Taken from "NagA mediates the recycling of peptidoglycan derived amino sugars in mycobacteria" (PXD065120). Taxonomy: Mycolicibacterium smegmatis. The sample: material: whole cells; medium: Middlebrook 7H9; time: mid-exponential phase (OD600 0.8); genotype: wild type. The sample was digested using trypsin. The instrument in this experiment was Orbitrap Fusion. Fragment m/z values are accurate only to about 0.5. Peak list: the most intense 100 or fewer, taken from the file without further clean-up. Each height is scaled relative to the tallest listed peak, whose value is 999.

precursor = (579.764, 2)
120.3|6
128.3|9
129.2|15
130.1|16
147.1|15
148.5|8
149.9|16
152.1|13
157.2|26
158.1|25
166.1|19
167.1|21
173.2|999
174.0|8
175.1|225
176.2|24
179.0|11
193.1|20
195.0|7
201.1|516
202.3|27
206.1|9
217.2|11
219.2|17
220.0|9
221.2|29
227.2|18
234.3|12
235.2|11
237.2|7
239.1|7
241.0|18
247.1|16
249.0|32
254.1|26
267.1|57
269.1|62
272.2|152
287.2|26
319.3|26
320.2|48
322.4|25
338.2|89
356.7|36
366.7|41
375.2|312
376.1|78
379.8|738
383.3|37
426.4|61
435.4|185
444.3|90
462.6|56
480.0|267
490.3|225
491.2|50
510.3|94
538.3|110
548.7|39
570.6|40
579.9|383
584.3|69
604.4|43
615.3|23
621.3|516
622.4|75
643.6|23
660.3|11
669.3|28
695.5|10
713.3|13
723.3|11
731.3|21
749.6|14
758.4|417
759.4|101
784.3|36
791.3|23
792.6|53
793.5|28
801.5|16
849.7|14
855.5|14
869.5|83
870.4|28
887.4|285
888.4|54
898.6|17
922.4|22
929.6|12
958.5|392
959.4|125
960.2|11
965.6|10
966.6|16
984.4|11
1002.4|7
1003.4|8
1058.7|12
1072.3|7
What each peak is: 175.1 y1 | 375.2 y3 | 490.3 y4 | 621.3 y5 | 758.4 y6 | 379.8 y6(2+) | 887.4 y7 | 444.3 y7(2+) | 958.5 y8 | 480.0 y8(2+) | 201.1 b2 | 272.2 b3 | 538.3 b5 | 669.3 b6 | 784.3 b7 | 157.2 y1-H2O | 287.2 y2-NH3 | 604.4 y5-NH3 | 435.4 y7-H2O(2+) | 383.3 b4-H2O | 173.2 a2 | 510.3 a5 | 376.1 y3 13C | 491.2 y4 13C | 622.4 y5 13C | 759.4 y6 13C | 888.4 y7 13C | 959.4 y8 13C
Shortlist: {"SLAEHMDAER": "99%"}
Mods: none; Monoisotopic mass: 1157.5135 Da; Matched intensity: 75%; Bonds covered: 7 of 9; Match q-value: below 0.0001; Residues whose order the peaks leave open: S1-L2, A8-E9